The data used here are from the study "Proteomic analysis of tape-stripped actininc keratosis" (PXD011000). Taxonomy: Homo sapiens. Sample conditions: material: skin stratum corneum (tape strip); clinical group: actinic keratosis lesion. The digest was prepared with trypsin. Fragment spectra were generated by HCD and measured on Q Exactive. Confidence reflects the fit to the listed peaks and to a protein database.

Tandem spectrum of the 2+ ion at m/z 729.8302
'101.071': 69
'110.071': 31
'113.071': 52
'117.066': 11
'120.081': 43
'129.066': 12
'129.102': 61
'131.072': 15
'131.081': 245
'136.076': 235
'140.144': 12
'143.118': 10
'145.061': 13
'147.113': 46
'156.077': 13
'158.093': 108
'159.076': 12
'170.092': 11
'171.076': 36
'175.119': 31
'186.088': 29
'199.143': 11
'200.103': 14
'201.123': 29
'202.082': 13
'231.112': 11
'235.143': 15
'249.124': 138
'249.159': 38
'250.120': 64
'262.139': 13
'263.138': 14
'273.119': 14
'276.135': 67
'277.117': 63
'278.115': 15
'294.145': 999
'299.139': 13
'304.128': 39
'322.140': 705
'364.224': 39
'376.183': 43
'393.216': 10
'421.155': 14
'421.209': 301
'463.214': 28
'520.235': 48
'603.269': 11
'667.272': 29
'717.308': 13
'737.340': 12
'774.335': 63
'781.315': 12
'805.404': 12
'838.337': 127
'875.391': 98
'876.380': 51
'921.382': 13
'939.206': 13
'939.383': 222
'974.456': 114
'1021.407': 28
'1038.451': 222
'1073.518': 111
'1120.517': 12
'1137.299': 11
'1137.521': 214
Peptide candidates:
  [Carbamidomethyl]-TYVVTGNM[Oxidation]GSNDK (prob. 85%)
Formula: C59H95N17O24S | Monoisotopic mass: 1457.6457 Da | Cleavages seen: 12 of 12 | Measured neutral mass: 1457.646 Da | Residues the ladder does not order: none
Marked peaks:
* 294.145 = a2
* 322.140 = b2
* 421.209 = b3
* 131.081 = a1
* 136.076 = imm Y
* 939.383 = y9
* 1038.451 = y10
* 1137.521 = y11
* 838.337 = y8
* 974.456 = y10-CH4SO
* 1073.518 = y11-CH4SO
* 875.391 = y9-CH4SO
* 774.335 = y8-CH4SO
* 129.102 = y1-H2O
* 520.235 = y5
* 147.113 = y1
* 376.183 = y3
* 304.128 = b2-H2O
* 667.272 = y6
* 201.123 = internal-VT
* 463.214 = y4
* 235.143 = internal-YV-CO
* 273.119 = internal-TGN
* 263.138 = internal-YV
* 202.082 = internal-SN
* 262.139 = y2
* 921.382 = y9-H2O
* 145.061 = internal-GS
* 781.315 = y7
* 159.076 = b1
* 603.269 = y6-CH4SO
* 199.143 = internal-VV
* 117.066 = internal-GS-CO
* 393.216 = a3